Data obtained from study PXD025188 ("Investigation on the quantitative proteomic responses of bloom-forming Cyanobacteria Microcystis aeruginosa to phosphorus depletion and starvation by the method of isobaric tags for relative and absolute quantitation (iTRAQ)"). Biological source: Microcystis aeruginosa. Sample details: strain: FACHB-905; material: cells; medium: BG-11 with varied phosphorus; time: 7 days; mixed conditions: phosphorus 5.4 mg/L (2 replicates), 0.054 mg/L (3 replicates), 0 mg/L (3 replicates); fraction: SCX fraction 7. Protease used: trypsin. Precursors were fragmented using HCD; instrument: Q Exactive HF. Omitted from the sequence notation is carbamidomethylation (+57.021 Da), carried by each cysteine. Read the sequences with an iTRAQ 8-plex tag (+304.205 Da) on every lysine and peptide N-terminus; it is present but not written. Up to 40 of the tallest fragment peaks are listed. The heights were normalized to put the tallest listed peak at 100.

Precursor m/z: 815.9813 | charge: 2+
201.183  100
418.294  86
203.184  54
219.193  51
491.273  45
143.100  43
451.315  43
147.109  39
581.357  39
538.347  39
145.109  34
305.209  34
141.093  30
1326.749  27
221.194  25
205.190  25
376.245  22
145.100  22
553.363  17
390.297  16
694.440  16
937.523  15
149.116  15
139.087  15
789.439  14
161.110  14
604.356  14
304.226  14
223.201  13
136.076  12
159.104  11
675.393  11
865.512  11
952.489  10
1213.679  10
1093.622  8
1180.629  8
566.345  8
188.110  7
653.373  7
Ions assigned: b1 418.29; y1 451.32; b2 581.36; y2 538.35; tag ion 305.21; a2 553.36; a1 390.30; b3 694.44; y6 937.52; immonium Y 136.08; b7 1093.62; y3 653.37
Top candidate: LYLGNLDSK (very high)
Mods: only the fixed ones; Chemical formula: C60[13C]14H123N17[15N]2O21; Theoretical neutral mass: 1629.9551 Da; From protein: GDP-mannose 4,6-dehydratase (gmd, B0JKM4); Order not fixed by the main ion series: G4-L6